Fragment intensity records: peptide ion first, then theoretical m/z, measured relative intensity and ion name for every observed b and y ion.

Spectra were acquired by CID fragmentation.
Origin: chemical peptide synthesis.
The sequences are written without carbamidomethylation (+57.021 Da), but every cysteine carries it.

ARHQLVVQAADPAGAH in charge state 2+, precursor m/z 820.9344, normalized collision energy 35
<pre>
1189.644;100% b11
452.225;46% y5
743.400;21% b15^2
1485.792;14% b15
705.415;9% b6
1074.617;9% b10
932.542;8% b8
936.453;7% y10
804.484;7% b7
707.881;6% b14^2
709.326;5% y8
1003.580;4% b9
1357.734;4% b13
567.252;4% y6
1414.755;3% b14
595.325;3% b11^2
606.347;2% b5
1035.522;2% y11
638.289;2% y7
284.135;2% y3
1413.723;2% y14
679.370;2% b13^2
1148.606;1% y12
365.204;1% b3
493.263;1% b4
837.385;1% y9
355.167;1% y8^2
355.172;1% y4
785.416;1% y15^2
1286.696;1% b12
1276.664;1% y13
502.293;1% b9^2
643.852;1% b12^2
537.812;1% b10^2
466.775;1% b8^2
518.265;1% y11^2
419.196;1% y9^2
</pre>

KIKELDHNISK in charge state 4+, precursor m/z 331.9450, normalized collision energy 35
<pre>
399.559;100% y10^3
393.556;31% b10^3
234.145;31% y2
319.166;28% y8^3
231.140;16% y4^2
357.182;15% y6^2
432.751;15% b7^2
413.725;13% y7^2
347.229;12% y3
461.272;10% y4
242.186;9% b2
288.836;7% b7^3
361.865;6% y9^3
299.669;6% y5^2
200.115;6% y5^3
489.772;5% b8^2
478.246;5% y8^2
147.113;4% y1
370.281;4% b3
276.152;4% y7^3
174.118;2% y3^2
546.314;2% b9^2
250.166;2% b4^2
243.150;1% b6^3
542.293;1% y9^2
326.850;1% b8^3
204.807;1% b5^3
167.113;1% b4^3
499.324;1% b4
598.331;1% y5
713.358;1% y6
589.830;1% b10^2
612.408;1% b5
</pre>

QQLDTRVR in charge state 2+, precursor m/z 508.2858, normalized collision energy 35
<pre>
531.336;100% y4
266.172;64% y4^2
485.235;42% b4
175.119;33% y1
444.257;22% y7^2
841.453;22% b7
759.447;17% y6
380.227;15% y6^2
430.288;13% y3
646.363;12% y5
742.384;12% b6
257.124;11% b2
421.230;11% b7^2
274.187;9% y2
370.208;7% b3
323.685;5% y5^2
887.506;3% y7
586.283;1% b5
</pre>

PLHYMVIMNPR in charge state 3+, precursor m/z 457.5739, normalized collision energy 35
<pre>
517.255;100% y4
741.375;57% b6
630.339;56% y5
386.215;45% y3
427.733;45% b7^2
642.307;41% b5
371.191;40% b6^2
315.673;24% y5^2
321.657;19% b5^2
729.408;16% y6
854.459;15% b7
272.172;12% y2
493.254;11% b8^2
365.207;8% y6^2
511.266;8% b4
259.131;8% y4^2
211.144;7% b2
512.259;4% y8^2
550.275;3% b9^2
348.203;3% b3
637.331;2% y10^2
430.728;2% y7^2
175.119;2% y1
580.789;2% y9^2
985.500;1% b8
193.611;1% y3^2
256.137;1% b4^2
860.448;1% y7
136.589;1% y2^2
</pre>

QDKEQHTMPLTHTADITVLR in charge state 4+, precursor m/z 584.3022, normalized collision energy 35
<pre>
668.883;100% y12^2
716.430;81% y6
734.403;62% y13^2
787.467;58% y7
601.403;54% y5
784.927;52% y14^2
888.515;43% y8
488.319;40% y4
697.705;39% y18^3
482.898;37% b12^3
563.814;36% y10^2
569.307;36% y15^3
720.697;31% b19^3
444.761;28% y8^2
513.291;27% y9^2
501.230;24% b4
516.581;23% b13^3
499.722;22% b8^2
446.258;22% y12^3
540.260;20% b14^3
578.602;20% b15^3
523.620;14% y14^3
655.314;13% b11^2
649.979;13% b17^3
434.201;13% b7^2
616.297;12% b16^3
387.271;11% y3
383.678;9% b6^2
548.248;9% b9^2
288.203;9% y2
629.289;8% b5
301.205;7% y5^2
604.790;6% b10^2
175.119;5% y1
774.367;5% b13^2
723.843;4% b12^2
766.348;4% b6
244.093;4% b2
376.212;3% y10^3
809.886;3% b14^2
620.356;3% y11^2
867.396;3% b7
867.399;3% b15^2
342.529;3% y9^3
372.188;3% b3
394.237;3% y7^2
365.834;3% b9^3
437.212;2% b11^3
923.941;2% b16^2
853.456;2% y15^2
315.148;2% b5^2
251.119;2% b4^2
917.486;1% y16^2
998.436;1% b8
1126.621;1% y10
256.121;1% b6^3
974.465;1% b17^2
333.484;1% b8^3
194.139;1% y3^2
1103.568;1% y19^2
</pre>

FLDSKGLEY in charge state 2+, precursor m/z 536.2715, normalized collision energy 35
<pre>
811.383;100% y7
890.462;40% b8
261.160;27% b2
761.419;13% b7
182.081;13% y1
445.735;13% b8^2
696.356;11% y6
376.187;7% b3
591.314;4% b5
924.467;4% y8
311.124;3% y2
463.219;3% b4
609.324;3% y5
481.229;2% y4
648.335;1% b6
381.213;1% b7^2
406.195;1% y7^2
424.208;1% y3
296.160;1% b5^2
324.671;1% b6^2
305.166;1% y5^2
</pre>

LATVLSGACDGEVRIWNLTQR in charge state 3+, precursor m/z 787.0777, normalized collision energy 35
<pre>
931.452;100% y16^2
988.477;78% b10
887.936;71% y15^2
823.907;16% y13^2
859.426;15% y14^2
743.892;8% y12^2
771.901;6% b15^2
593.346;5% y9^2
713.419;5% b8
686.378;5% y11^2
498.329;4% b5
585.361;4% b6
543.812;4% y8^2
385.245;4% b4
715.359;3% b14^2
1123.571;2% y20^2
817.432;2% y6
642.382;2% b7
631.352;1% y5
286.176;1% b3
930.516;1% y7
409.219;1% y6^2
1029.028;1% b19^2
1174.541;1% b12
873.450;1% b9
1273.609;1% b13
657.867;1% y10^2
864.941;1% b16^2
517.309;1% y4
404.225;1% y3
1086.617;1% y8
1093.057;1% b20^2
1045.498;1% b11
1314.728;1% y10
303.178;1% y2
1371.749;1% y11
1542.794;1% b15
316.180;1% y5^2
1185.685;1% y9
259.158;1% y4^2
1429.710;1% b14
1486.776;1% y12
</pre>

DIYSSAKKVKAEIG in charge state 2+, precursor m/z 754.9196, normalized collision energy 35
<pre>
717.404;100% b13^2
660.862;33% b12^2
640.864;18% y12^2
697.406;13% y13^2
992.541;11% b9
517.298;7% y5
872.556;7% y8
559.332;7% y11^2
893.473;6% b8
744.461;6% y7
1120.636;6% b10
1117.658;5% y11
1030.625;5% y10
560.822;5% b10^2
616.366;5% y6
943.594;5% y9
392.182;4% b3
596.340;3% b11^2
1191.673;3% b11
637.283;3% b6
479.214;3% b4
1280.721;2% y12
229.118;2% b2
566.246;2% b5
515.816;2% y10^2
1320.716;1% b12
765.378;1% b7
389.203;1% y4
472.300;1% y9^2
447.240;1% b8^2
383.193;1% b7^2
436.782;1% y8^2
318.166;1% y3
1393.805;1% y13
</pre>

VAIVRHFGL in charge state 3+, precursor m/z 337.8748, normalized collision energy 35
<pre>
456.774;100% y8^2
171.113;13% b2
440.761;6% b8^2
132.102;1% y1
189.123;1% y2
629.352;1% y5
728.420;1% y6
284.197;1% b3
315.180;1% y5^2
676.425;1% b6
473.251;1% y4
539.366;1% b5
237.129;1% y4^2
336.192;1% y3
841.504;1% y7
</pre>

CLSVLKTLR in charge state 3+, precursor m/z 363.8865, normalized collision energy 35
<pre>
408.769;100% y7^2
389.251;38% y3
465.311;29% y8^2
315.719;20% y5^2
288.203;14% y2
274.122;11% b2
517.346;11% y4
259.176;8% y4^2
175.119;7% y1
195.129;5% y3^2
460.222;5% b4
630.430;4% y5
573.307;3% b5
351.204;2% b6^2
458.270;1% b8^2
701.401;1% b6
729.498;1% y6
361.154;1% b3
802.449;1% b7
</pre>

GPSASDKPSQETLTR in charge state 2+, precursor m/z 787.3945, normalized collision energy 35
<pre>
931.484;100% y8
1059.579;28% y9
643.305;14% b7
515.210;9% b6
490.298;8% y4
1174.606;8% y10
666.841;7% y12^2
1261.638;7% y11
710.357;5% y13^2
530.293;5% y9^2
1084.491;5% b11
834.432;4% y7
631.323;4% y11^2
619.341;3% y5
758.884;3% y14^2
747.400;2% y6
313.151;2% b4
1419.707;2% y13
400.183;2% b5
1332.675;2% y12
955.448;2% b10
1399.670;1% b14
740.357;1% b8
1298.622;1% b13
389.251;1% y3
1185.538;1% b12
827.389;1% b9
276.167;1% y2
587.807;1% y10^2
242.114;1% b3
700.339;1% b14^2
466.246;1% y8^2
322.156;1% b7^2
649.815;1% b13^2
593.273;1% b12^2
414.198;1% b9^2
</pre>

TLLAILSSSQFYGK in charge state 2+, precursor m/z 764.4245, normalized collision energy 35
<pre>
903.421;100% y8
1016.505;73% y9
816.389;59% y7
1324.715;54% b12
729.357;46% y6
625.428;45% b6
514.266;40% y4
1161.651;34% b11
1014.583;30% b10
712.460;28% b7
367.198;27% y3
512.344;27% b5
642.325;26% y5
1129.589;18% y10
799.492;17% b8
399.260;15% b4
1200.626;15% y11
657.359;15% y12^2
886.524;13% b9
1313.710;8% y12
328.223;7% b3
713.901;6% y13^2
1381.736;5% b13
600.817;3% y11^2
565.298;2% y10^2
508.756;2% y9^2
452.214;1% y8^2
215.139;1% b2
</pre>

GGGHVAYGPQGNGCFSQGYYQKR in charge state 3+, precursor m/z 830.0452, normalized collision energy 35
<pre>
1040.968;100% y18^2
923.918;70% y16^2
924.432;70% b10
1005.450;56% y17^2
1090.503;40% y19^2
642.299;31% b7
895.407;26% y15^2
814.421;21% y6
699.321;14% b8
408.199;12% b5
479.236;12% b6
697.320;10% y11^2
782.852;9% y13^2
594.336;9% y4
757.399;9% y5
754.341;9% y12^2
1029.432;8% b20^2
1029.511;8% y8
942.479;7% y7
796.374;7% b9
1157.508;6% b22^2
1176.580;5% y9
730.312;5% b15^2
588.793;4% y9^2
668.809;4% y10^2
309.131;4% b4
1095.497;3% b12
656.778;3% b14^2
515.259;3% y8^2
303.214;2% y2
576.763;2% b13^2
1152.518;2% b13
1393.632;2% y11
866.368;2% b18^2
431.272;2% y3
1336.610;2% y10
548.252;1% b12^2
491.230;1% b11^2
837.858;1% b17^2
981.454;1% b11
1312.549;1% b14
379.203;1% y5^2
1564.696;1% y13
1459.617;1% b15
350.164;1% b8^2
1674.708;1% b17
</pre>

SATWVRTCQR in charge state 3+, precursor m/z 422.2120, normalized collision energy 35
<pre>
553.780;100% y8^2
503.256;33% y7^2
401.714;20% b7^2
545.272;18% b5
260.124;11% b3
159.076;9% b2
175.119;9% y1
360.682;9% y5^2
446.203;9% b4
463.208;4% y3
589.298;4% y9^2
303.178;3% y2
351.190;2% b6^2
720.357;2% y5
232.108;1% y3^2
152.092;1% y2^2
701.373;1% b6
</pre>